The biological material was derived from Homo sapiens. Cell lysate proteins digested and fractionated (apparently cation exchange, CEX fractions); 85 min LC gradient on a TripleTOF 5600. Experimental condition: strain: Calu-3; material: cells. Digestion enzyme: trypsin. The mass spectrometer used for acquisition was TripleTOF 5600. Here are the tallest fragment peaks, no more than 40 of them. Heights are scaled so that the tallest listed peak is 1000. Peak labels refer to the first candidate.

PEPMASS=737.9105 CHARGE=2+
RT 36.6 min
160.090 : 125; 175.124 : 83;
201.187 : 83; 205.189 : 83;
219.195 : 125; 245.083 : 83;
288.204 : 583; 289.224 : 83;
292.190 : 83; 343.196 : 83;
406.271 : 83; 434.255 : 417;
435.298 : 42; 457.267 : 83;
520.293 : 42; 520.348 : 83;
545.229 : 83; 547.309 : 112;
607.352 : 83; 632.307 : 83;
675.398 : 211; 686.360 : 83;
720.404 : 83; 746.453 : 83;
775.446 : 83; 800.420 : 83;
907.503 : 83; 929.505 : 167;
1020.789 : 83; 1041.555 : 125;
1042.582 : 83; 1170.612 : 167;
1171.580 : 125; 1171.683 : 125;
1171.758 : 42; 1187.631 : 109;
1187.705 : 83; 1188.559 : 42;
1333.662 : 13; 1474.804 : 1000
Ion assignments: 288.20 y2 +IR, 800.42 y8, 1041.56 y10 +IQ, 434.26 b1 +[+304.2054]-E, 675.40 b3 +IQ, 1187.63 b9, 1170.61 b9-17
Peptide matches:
1. [+304.2054]-EIQAPASADIR [high, 90%]
Molecular formula: C56[13C]7H107N18[15N]O21
Calculated monoisotopic mass: 1473.8094 Da
Explained intensity: 31%
Bonds covered: 3 of 10
Source protein: U3 small nucleolar RNA-interacting protein 2 (RRP9, O43818)
Residues: 130-140
Taxon: Homo sapiens
Observed mass: 1473.806 Da
Residues the ladder does not order: I2-Q3, A4-D9, I10-R11